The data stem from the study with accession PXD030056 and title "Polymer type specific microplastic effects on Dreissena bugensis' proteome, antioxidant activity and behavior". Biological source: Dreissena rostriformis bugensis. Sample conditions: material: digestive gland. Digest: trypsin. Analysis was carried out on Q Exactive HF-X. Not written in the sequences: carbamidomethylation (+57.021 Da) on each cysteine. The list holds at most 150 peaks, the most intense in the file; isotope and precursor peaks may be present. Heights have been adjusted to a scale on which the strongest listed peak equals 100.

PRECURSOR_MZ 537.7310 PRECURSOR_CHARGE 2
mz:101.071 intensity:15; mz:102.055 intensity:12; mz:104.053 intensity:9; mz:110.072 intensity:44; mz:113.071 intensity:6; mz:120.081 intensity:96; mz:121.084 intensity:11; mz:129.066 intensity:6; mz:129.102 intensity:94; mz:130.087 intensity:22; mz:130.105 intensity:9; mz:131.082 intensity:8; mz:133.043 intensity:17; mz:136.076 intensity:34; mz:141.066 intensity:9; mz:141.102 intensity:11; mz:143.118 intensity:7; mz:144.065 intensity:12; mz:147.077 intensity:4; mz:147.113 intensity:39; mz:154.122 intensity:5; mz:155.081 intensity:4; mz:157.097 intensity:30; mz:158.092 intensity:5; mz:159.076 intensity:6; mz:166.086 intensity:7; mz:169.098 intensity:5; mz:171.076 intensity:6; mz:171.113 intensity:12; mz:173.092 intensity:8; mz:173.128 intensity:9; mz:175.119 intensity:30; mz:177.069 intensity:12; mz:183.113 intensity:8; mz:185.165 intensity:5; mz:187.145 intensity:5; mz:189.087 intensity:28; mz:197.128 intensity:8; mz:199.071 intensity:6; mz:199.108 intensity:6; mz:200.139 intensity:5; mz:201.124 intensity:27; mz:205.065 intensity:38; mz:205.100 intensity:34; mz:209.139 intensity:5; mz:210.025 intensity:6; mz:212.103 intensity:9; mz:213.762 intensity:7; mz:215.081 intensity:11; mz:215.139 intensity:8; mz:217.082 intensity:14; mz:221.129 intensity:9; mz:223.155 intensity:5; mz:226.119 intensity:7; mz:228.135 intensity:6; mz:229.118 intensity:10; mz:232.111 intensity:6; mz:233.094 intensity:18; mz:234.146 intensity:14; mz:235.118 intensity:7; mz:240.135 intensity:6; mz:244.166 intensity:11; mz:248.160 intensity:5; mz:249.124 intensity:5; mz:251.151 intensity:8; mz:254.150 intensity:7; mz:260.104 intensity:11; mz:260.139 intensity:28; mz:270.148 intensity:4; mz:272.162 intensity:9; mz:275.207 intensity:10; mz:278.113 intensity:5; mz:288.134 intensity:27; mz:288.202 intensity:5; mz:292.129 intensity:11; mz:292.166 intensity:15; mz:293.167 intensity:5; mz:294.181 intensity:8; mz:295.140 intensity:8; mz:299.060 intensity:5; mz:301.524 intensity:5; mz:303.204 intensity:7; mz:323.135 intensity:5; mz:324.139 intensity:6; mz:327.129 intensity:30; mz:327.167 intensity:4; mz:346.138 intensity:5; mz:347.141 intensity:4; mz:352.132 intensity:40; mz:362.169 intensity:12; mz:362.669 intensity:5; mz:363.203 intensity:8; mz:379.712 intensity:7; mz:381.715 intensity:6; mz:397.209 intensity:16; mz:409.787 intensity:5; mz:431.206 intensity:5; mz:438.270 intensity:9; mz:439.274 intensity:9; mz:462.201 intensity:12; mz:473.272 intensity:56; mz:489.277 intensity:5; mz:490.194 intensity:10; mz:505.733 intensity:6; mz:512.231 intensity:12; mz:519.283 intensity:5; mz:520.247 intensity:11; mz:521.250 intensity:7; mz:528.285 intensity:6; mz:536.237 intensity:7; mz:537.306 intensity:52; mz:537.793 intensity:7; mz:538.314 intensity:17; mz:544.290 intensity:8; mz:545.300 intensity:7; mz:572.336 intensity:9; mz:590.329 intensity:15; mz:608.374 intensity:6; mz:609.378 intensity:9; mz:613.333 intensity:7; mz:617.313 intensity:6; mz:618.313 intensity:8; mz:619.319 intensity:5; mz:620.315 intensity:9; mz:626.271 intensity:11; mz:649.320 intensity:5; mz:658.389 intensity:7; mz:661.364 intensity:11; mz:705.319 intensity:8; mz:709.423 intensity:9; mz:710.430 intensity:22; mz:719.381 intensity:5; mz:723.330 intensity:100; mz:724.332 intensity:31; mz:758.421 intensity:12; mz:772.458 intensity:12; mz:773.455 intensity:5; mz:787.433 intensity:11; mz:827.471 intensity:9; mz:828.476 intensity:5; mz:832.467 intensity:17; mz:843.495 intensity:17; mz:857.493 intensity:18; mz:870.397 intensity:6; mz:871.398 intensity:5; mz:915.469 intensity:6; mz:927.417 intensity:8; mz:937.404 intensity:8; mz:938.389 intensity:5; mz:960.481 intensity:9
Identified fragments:
mz,ion
147.11,y1
234.15,y2
397.21,y3
512.23,y4
626.27,y5
723.33,y6
362.17,y6 2+
870.40,y7
927.42,y8
205.07,b2
352.13,b3
129.10,y1-H2O
130.09,y1-NH3
705.32,y6-H2O
141.07,b2-CH4SO
288.13,b3-CH4SO
177.07,a2
324.14,a3
505.73,prec-CH4SO 2+
327.13,internal PND
490.19,internal PNDY
104.05,imm. M
120.08,imm. F
136.08,imm. Y
121.08,imm. F isotope
130.11,y1-H2O isotope
362.67,y6 2+ isotope
724.33,y6 isotope
871.40,y7 isotope
Candidate: M[Oxidation]GFPNDYSK 99%
Molecular formula: C47H67N11O16S
Error: -1.3 ppm
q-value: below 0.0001
Order not shown by the fragments: none